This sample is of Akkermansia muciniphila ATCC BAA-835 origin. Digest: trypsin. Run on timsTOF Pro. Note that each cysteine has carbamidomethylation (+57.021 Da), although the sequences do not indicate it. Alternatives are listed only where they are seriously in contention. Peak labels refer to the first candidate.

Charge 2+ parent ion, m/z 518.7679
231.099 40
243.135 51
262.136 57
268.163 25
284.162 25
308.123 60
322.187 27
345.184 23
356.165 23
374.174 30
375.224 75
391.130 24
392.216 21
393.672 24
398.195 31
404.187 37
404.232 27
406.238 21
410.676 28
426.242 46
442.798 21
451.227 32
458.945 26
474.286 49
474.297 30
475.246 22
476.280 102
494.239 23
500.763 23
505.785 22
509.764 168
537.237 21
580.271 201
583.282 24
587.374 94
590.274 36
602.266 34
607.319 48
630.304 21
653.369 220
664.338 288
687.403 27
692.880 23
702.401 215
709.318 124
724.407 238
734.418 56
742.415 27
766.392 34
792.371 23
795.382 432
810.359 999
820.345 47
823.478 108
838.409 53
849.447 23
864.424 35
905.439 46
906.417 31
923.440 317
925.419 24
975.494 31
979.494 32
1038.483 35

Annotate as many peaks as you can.
322.187,y2
451.227,y3
580.271,y4
709.318,y5
810.359,y6
923.440,y7
905.439,y7-H2O
906.417,y7-NH3
509.764,precursor-H2O++

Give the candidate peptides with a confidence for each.
* ILTEEEFR [0.99]